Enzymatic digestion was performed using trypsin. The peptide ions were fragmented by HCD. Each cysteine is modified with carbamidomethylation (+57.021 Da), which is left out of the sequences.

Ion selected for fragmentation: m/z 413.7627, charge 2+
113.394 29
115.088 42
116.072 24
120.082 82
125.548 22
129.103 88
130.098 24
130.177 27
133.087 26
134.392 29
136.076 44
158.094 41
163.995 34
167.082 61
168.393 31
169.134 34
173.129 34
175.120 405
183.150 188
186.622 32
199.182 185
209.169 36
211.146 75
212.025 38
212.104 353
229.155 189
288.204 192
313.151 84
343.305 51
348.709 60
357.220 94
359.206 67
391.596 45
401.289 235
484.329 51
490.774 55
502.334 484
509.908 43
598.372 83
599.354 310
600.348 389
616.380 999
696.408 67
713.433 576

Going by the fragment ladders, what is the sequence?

For the precursor at m/z 413.7627 in charge state 2+, the neutral mass is 825.511 Da.

Series: y; read from: C-terminus; start: water plus a proton (19.018):
y1 175.120: +156.102 = R
y2 288.204: +113.084 = L/I
y3 401.289: +113.085 = L/I
y4 502.334: +101.045 = T
y5 616.380: +114.046 = N
y6 713.433: +97.053 = P
Remaining mass between the last y ion and MH+: 113.09 = L/I

Peptide matched to the spectrum: LPNTLLR, computed mass 825.507 Da. The masses do not tell L from I, so that choice is not read from the ladders.

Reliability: 99%
Fragment annotation: 158.094 -> y1-NH3+, 175.120 -> y1+, 183.150 -> a2+, 211.146 -> b2+, 212.104 -> internal PN, 288.204 -> y2+, 313.151 -> internal PNT, 348.709 -> y6-NH3++, 357.220 -> y6++, 401.289 -> y3+, 484.329 -> y4-H2O+, 502.334 -> y4+, 598.372 -> y5-H2O+, 599.354 -> y5-NH3+, 616.380 -> y5+, 696.408 -> y6-NH3+, 713.433 -> y6+